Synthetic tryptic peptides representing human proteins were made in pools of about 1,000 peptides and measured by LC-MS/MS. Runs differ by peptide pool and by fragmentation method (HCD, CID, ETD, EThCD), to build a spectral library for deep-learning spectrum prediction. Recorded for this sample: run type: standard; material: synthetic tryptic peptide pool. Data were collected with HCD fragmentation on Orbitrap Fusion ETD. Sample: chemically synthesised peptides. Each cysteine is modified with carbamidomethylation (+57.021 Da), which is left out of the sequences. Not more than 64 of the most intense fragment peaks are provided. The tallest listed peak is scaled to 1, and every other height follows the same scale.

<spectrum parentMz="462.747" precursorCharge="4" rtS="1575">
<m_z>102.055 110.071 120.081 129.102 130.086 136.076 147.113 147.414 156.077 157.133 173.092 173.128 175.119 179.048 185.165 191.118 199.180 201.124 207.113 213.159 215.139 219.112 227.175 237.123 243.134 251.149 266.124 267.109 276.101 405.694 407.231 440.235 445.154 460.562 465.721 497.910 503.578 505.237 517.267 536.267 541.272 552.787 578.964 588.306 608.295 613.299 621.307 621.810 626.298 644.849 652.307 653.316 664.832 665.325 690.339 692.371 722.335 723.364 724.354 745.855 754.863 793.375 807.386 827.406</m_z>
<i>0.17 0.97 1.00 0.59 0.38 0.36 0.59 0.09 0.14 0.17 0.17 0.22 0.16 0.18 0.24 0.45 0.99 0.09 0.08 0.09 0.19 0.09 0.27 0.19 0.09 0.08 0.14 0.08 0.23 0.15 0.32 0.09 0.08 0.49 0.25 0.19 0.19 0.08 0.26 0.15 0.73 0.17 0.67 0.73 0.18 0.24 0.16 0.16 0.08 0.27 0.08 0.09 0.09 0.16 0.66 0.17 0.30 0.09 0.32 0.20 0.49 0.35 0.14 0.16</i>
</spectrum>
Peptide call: LLIEHQALHAGEEPYK, 99%
Mods: none
Formula: C84H130N22O25
Calculated mass: 1846.9577 Da
Matched intensity: 58%
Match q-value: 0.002
Neutral mass: 1846.959 Da
Order not fixed by the main ion series: Q6-L8, G11-E12, P14-Y15
Fragment ions:
ion	m/z
a2	199.180
imm H	110.071
y14+++	541.272
y15+++	578.964
y12++	690.339
y1-H2O	129.102
y1	147.113
y13++	754.863
y12+++	460.562
y1-NH3	130.086
imm Y	136.076
y7	793.375
y3	407.231
y6	722.335
b2	227.175
y8++	465.721
y11-NH3++	613.299
y13-H2O++	745.855
IE-CO internal	215.139
y13+++	503.578
imm E	102.055
y11++	621.810
y4	536.267
HQ internal	266.124
IE internal	243.134
EH internal	267.109
LH internal	251.149